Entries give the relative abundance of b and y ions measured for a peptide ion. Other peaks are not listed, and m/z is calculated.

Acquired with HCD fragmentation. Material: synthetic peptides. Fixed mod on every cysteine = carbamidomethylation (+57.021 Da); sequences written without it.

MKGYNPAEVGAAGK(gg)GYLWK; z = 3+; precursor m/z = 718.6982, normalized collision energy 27
[147.113,0.420] = y1|[260.143,0.160] = b2|[333.192,0.360] = y2|[446.205,0.270] = b8^2+|[446.276,0.200] = y3|[454.753,0.130] = y6^2+
[483.264,0.170] = y7^2+|[495.739,0.170] = b9^2+|[518.782,0.210] = y8^2+|[524.250,0.370] = b10^2+|[554.301,0.220] = y9^2+|[559.769,0.160] = b11^2+
[582.812,0.190] = y10^2+|[594.270,0.290] = b5|[595.287,0.190] = b12^2+|[632.346,0.150] = y11^2+|[666.361,0.510] = y5|[762.360,0.140] = b7
[780.912,0.420] = y14^2+|[837.934,0.140] = y15^2+|[891.403,0.780] = b8|[908.499,0.220] = y6|[911.451,0.210] = b17^2+|[919.465,0.130] = y16^2+
[947.976,0.840] = y17^2+|[965.520,1.000] = y7|[990.471,0.420] = b9|[1012.023,0.320] = y18^2+|[1036.557,0.500] = y8|[1047.493,0.490] = b10
[1107.595,0.570] = y9|[1118.530,0.230] = b11|[1164.616,0.720] = y10|[1263.684,0.220] = y11

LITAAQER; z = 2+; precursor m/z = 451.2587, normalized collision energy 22
[227.175,0.300] = b2|[328.223,0.040] = b3|[338.175,0.090] = y6^2+|[394.717,0.020] = y7^2+|[432.220,0.030] = y3|[503.257,0.100] = y4
[574.294,0.120] = y5|[675.342,1.000] = y6|[788.426,0.030] = y7

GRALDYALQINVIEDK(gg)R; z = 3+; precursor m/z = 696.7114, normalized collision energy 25
[175.119,0.040] = y1|[374.193,0.120] = b7^2+|[387.709,0.070] = y5^2+|[398.251,0.020] = b4|[417.257,0.230] = y2|[430.735,0.250] = b8^2+
[437.243,0.040] = y6^2+|[494.265,0.090] = y7^2+|[494.764,0.380] = b9^2+|[513.278,0.070] = b5|[532.284,0.140] = y3|[550.807,0.100] = y8^2+
[551.306,0.240] = b10^2+|[608.328,0.210] = b11^2+|[614.836,0.040] = y9^2+|[657.862,0.380] = b12^2+|[661.326,0.490] = y4|[671.378,0.020] = y10^2+
[676.341,0.090] = b6|[714.404,0.030] = b13^2+|[747.378,0.580] = b7|[774.410,1.000] = y5|[788.428,0.010] = y12^2+|[836.439,0.020] = b15^2+
[860.462,0.420] = b8|[873.479,0.310] = y6|[987.522,0.660] = y7|[988.521,0.850] = b9|[1100.606,0.250] = y8|[1101.605,0.250] = b10
[1215.648,0.090] = b11|[1228.664,0.060] = y9|[1314.716,0.040] = b12

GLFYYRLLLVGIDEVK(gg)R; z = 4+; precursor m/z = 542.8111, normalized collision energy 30
[171.113,0.260] = b2|[175.119,0.100] = y1|[258.666,0.020] = y3^2+|[318.181,0.080] = b3|[380.701,0.110] = y5^2+|[400.708,0.020] = b6^2+
[417.257,0.240] = y2|[419.250,0.010] = y10^3+|[437.243,0.090] = y6^2+|[457.250,0.020] = b7^2+|[465.754,0.120] = y7^2+|[513.792,0.030] = b8^2+
[515.288,0.160] = y8^2+|[516.325,0.250] = y3|[563.333,0.060] = y13^3+|[571.830,0.030] = y9^2+|[617.688,0.020] = y14^3+|[619.868,0.010] = b10^2+
[645.368,0.290] = y4|[648.379,0.020] = b11^2+|[666.711,0.020] = y15^3+|[760.395,1.000] = y5|[762.965,0.010] = y12^2+|[800.409,0.030] = b6
[844.496,0.100] = y13^2+|[873.479,0.150] = y6|[913.493,0.070] = b7|[926.028,0.050] = y14^2+|[930.500,0.640] = y7|[1026.577,0.080] = b8
[1029.569,0.110] = y8|[1139.661,0.040] = b9|[1142.653,0.030] = y9|[1238.730,0.030] = b10|[1295.751,0.020] = b11

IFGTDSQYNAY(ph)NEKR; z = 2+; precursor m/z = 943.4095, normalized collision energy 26
[175.119,0.170] = y1|[261.160,0.170] = b2|[303.214,0.170] = y2|[534.256,0.140] = b5|[676.785,0.230] = y10^2+|[734.299,0.220] = y11^2+
[749.346,0.050] = b7|[784.823,0.160] = y12^2+|[789.329,0.200] = y5|[813.333,1.000] = y13^2+|[860.366,0.260] = y6|[886.867,0.670] = y14^2+
[912.410,0.080] = b8|[974.409,0.460] = y7|[1137.472,0.500] = y8|[1265.531,0.050] = y9|[1352.563,0.330] = y10|[1467.590,0.150] = y11

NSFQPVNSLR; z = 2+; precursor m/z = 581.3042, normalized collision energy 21
[175.119,0.010] = y1|[202.082,0.130] = b2|[343.203,0.020] = y6^2+|[349.151,0.220] = b3|[375.235,0.020] = y3|[407.233,0.030] = y7^2+
[477.209,0.240] = b4|[480.767,0.130] = y8^2+|[489.278,0.040] = y4|[524.283,0.030] = y9^2+|[588.346,0.010] = y5|[673.330,0.010] = b6
[685.399,1.000] = y6|[813.458,0.280] = y7|[960.526,0.120] = y8

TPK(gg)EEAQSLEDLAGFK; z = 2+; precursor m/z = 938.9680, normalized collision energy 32
[147.113,0.170] = y1|[199.108,0.110] = b2|[294.181,0.160] = y2|[351.203,0.410] = y3|[422.240,0.400] = y4|[441.246,0.630] = b3
[535.324,0.400] = y5|[570.288,0.230] = b4|[650.351,0.280] = y6|[699.331,0.180] = b5|[770.368,0.150] = b6|[779.393,0.190] = y7
[839.918,0.200] = y14^2+|[888.444,1.000] = y15^2+|[892.477,0.250] = y8|[898.427,0.150] = b7|[979.509,0.570] = y9|[985.458,0.090] = b8
[1107.568,0.300] = y10|[1178.605,0.430] = y11|[1307.648,0.620] = y12|[1342.612,0.080] = b11|[1436.690,0.590] = y13